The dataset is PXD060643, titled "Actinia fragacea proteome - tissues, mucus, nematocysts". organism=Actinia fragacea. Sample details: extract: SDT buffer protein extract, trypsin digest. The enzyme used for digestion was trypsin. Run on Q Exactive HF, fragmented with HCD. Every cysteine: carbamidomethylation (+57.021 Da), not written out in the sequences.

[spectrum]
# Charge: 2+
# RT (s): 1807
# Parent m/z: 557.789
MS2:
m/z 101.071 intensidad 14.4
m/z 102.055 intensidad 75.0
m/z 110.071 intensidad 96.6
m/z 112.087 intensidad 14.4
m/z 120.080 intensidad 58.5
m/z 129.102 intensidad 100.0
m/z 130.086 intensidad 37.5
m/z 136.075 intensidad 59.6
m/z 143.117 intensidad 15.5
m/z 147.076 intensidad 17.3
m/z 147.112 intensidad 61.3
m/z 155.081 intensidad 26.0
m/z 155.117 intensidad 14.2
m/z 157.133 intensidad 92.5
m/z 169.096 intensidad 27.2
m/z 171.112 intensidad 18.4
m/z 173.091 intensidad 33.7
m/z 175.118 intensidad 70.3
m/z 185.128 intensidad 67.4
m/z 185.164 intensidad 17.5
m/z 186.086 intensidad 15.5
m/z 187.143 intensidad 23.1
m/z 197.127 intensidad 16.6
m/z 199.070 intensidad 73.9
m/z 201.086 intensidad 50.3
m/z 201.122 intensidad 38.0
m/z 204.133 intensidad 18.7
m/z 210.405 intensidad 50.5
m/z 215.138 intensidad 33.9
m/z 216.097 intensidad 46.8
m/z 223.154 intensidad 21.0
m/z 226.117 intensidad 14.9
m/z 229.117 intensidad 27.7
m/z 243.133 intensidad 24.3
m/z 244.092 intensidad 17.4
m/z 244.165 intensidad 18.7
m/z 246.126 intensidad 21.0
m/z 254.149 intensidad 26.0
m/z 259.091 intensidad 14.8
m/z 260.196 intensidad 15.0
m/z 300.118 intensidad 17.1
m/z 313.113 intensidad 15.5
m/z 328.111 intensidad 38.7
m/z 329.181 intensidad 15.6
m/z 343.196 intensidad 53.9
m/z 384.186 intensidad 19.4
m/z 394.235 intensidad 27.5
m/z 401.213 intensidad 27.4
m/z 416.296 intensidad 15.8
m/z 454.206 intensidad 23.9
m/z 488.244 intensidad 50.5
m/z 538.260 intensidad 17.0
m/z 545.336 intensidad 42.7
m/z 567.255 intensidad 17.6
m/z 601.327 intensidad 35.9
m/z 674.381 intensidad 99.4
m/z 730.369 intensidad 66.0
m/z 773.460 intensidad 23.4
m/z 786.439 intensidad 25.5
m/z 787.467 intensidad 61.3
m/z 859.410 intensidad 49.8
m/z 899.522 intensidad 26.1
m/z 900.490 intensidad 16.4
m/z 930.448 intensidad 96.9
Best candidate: ALAEELSPER
How sure: very strong
Mods: none
Explained intensity: 28%
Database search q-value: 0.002
Protein: Betaine--homocysteine S-methyltransferase 1-like (LOC116295943, A0A6P8HTN5)
Residues: 313-322
Precursor neutral mass: 1113.563 Da
Ion assignments:
| m/z | ion |
|---|---|
| 175.118 | y1+ |
| 401.213 | y3+ |
| 488.244 | y4+ |
| 601.327 | y5+ |
| 730.369 | y6+ |
| 859.410 | y7+ |
| 930.448 | y8+ |
| 185.128 | b2+ |
| 384.186 | y3-NH3+ |
| 157.133 | a2+ |
| 102.055 | immonium E |
| 112.087 | immonium R-NH3 |